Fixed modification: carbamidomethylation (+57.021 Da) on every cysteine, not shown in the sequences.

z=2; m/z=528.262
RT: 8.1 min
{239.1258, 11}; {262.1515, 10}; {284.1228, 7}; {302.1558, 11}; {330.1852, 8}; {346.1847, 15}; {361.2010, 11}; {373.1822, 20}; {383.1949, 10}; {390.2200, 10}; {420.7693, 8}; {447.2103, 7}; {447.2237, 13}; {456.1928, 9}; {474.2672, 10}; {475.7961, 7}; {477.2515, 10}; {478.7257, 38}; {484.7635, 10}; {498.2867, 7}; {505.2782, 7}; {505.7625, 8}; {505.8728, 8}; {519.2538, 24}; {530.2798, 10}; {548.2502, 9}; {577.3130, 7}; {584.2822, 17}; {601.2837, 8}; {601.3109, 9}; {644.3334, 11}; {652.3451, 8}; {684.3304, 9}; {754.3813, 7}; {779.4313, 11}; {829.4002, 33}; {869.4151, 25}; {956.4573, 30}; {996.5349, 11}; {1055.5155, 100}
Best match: VSDAVHN[Deamidated]AGGK, probability 90%
PTMs: deamidation on N7; Formula: C43H70N14O17; Monoisotopic mass: 1054.5043 Da; Explained intensity: 45%; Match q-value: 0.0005; Taxon: Brucella abortus; Precursor neutral mass: 1054.509 Da
Fragment assignments: 284.1228 is b3-H2O | 447.2237 is y5 | 478.7257 is y10 2+ | 519.2538 is precursor-H2O 2+ | 584.2822 is y6 | 754.3813 is y8 | 869.4151 is y9 | 956.4573 is y10 | 1055.5155 is precursor

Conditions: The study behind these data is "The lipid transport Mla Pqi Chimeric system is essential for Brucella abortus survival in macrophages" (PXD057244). The biological source of the sample is Brucella abortus. Recorded for this sample: material: cell lysate; extract: Strep-tag affinity pull-down of MpcA (MagStrep XT beads). Protease for the digest: trypsin. Instrument = timsTOF Pro.